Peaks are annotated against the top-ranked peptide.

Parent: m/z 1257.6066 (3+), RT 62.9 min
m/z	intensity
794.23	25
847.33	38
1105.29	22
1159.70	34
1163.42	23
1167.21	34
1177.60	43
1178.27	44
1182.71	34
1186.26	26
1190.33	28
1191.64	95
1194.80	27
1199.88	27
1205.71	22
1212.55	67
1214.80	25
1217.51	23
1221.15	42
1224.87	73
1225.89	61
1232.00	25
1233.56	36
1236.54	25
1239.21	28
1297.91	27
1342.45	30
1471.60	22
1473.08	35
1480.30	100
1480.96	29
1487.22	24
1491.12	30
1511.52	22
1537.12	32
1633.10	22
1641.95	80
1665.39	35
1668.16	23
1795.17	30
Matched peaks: 794.23 b9-H2O; 847.33 y9; 1105.29 b21++; 1167.21 y34+++; 1177.60 y13; 1233.56 b24++; 1297.91 b25++; 1471.60 b15; 1480.30 y29++; 1491.12 b30++; 1537.12 y30++; 1641.95 y32++; 1665.39 y18; 1668.16 b34-H2O++
Interpretation: SGGASEPLLPHQPSLETQLYCGQAEGGSEGPSTSGTLK (confidence 0.90)
Modified residues: none
Monoisotopic mass: 3769.7741 Da
Matched intensity: 37%
Bond coverage: 11 of 37
Residues the ladder does not order: S1-A4, S5-E6, P7-L8, P10-L15, E16-Y20, G22-A24, G26-E29, P31-K38

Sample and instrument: Enzymatic digestion was performed using trypsin. Fragmentation used: CID. MS2 resolution: low (0.5 m/z tolerance).